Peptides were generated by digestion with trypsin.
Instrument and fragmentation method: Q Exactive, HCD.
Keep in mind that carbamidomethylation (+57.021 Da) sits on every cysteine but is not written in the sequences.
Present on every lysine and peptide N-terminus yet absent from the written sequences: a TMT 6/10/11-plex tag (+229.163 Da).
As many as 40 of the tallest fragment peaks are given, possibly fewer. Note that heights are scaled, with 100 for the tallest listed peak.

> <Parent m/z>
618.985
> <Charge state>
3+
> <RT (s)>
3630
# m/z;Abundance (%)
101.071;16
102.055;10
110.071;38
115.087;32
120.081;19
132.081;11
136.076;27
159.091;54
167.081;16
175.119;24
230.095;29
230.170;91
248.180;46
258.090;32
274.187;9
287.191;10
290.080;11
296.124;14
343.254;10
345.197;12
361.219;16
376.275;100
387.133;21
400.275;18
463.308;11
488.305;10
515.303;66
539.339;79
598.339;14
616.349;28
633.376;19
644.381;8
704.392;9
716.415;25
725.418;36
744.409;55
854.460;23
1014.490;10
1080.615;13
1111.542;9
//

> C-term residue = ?
Lysine [K].

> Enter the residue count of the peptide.
The peptide has 11 residues.

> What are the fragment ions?
y1 +K = 376.275, y2 +Y = 539.339, y3 +W = 725.418, y4 +E = 854.460, y5 +C = 1014.490, y6 +P = 1111.542, b1 +G = 287.191, b2 +L = 400.275, b3 +D = 515.303, b4 +T = 616.349, b5 +Q = 744.409, b4-H2O = 598.339, a5 = 716.415, int PC-CO = 230.095, int PC = 258.090, int CE = 290.080, int PCE = 387.133, imm. Q = 101.071, imm. E = 102.055, imm. Y = 136.076, imm. W = 159.091, intact tag = 230.170

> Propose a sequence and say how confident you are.
#1 GLDTQPCEWYK (0.99)

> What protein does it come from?
Cytochrome c oxidase subunit (LOC100692674, I3KVG2), residues 48 to 58.